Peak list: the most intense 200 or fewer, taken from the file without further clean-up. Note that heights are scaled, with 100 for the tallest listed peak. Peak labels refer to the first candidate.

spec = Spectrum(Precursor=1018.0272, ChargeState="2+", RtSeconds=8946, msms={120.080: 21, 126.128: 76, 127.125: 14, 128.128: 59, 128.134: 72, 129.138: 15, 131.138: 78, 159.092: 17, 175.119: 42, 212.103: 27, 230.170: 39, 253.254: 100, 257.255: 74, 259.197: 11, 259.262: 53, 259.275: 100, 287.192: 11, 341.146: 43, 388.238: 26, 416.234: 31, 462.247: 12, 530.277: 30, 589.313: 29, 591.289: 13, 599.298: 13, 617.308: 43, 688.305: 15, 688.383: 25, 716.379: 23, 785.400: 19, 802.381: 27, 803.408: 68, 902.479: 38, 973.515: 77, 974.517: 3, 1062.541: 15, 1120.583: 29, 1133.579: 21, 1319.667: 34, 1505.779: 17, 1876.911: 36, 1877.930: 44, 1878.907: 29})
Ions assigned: 175.12 is y1 | 462.25 is y3 | 591.29 is y4 | 802.38 is y6 | 1062.54 is y8 | 1133.58 is y9 | 1319.67 is y11 | 1505.78 is y13 | 287.19 is b1 | 416.23 is b2 | 530.28 is b3 | 617.31 is b4 | 716.38 is b5 | 803.41 is b6 | 902.48 is b7 | 973.52 is b8 | 1120.58 is b9 | 688.31 is y5-17 | 599.30 is b4-18 | 785.40 is b6-18 | 259.20 is a1 | 388.24 is a2 | 589.31 is a4 | 688.38 is a5 | 212.10 is internal PN | 341.15 is internal PNE | 120.08 is imm(F) | 159.09 is imm(W) | 230.17 is intact tag | 126.13 is tag reporter | 127.13 is tag reporter | 128.13 is tag reporter | 128.13 is tag reporter | 129.14 is tag reporter | 131.14 is tag reporter | 974.52 is b8+i
Candidate peptides:
1. (tmt)-GENSVSVAFLPNEWTR - 0.99
Molecular formula: C88[13C]4H140N23[15N]O28
Intensity explained: 72%
Bonds covered: 13 of 15
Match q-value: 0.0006
Protein match: Heparan sulfate proteoglycan 2 (Perlecan) (MGAL_10B082162, A0A8B6H9R0)
Location: 1303-1318
Observed mass: 2034.040 Da
Order taken from the database: P11-N12, W14-T15

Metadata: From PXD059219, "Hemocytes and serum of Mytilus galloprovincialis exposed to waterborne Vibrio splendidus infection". The sample analysed here came from Mytilus galloprovincialis. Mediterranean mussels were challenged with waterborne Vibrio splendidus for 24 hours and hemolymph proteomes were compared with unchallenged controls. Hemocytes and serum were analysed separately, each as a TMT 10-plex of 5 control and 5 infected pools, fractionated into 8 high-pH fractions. Sample conditions: run type: fraction series; material: hemocytes; tmt mix: 5 control and 5 Vibrio splendidus infected pools; fraction: high pH fraction 5. The peptides result from digestion with trypsin. Recorded on LTQ Orbitrap Elite.